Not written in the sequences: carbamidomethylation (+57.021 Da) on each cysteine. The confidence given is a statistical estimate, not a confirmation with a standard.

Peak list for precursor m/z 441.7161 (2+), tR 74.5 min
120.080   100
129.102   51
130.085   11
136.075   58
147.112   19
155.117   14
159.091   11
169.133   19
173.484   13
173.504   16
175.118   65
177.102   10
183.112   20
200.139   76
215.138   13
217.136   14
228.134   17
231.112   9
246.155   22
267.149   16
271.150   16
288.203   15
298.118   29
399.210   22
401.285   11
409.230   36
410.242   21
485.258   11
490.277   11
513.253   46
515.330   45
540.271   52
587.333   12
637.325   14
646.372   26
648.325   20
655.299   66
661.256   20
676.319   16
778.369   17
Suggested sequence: NIDMPHR (probable)
Modified residues: none; Calculated mass: 881.4178 Da; Matched intensity: 29%; Bond coverage: 4 of 6; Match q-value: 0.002; Measured neutral mass: 881.418 Da; Stretches of unproven order: N1-I2, P5-H6
Assigned peaks: y1 175.118, y3 409.230, y4 540.271, y5 655.299, b2 228.134, a2 200.139

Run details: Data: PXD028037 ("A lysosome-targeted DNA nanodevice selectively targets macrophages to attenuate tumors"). Sample organism: Mus musculus. The protease here was trypsin. Instrument = Orbitrap Fusion Lumos; fragmentation = HCD.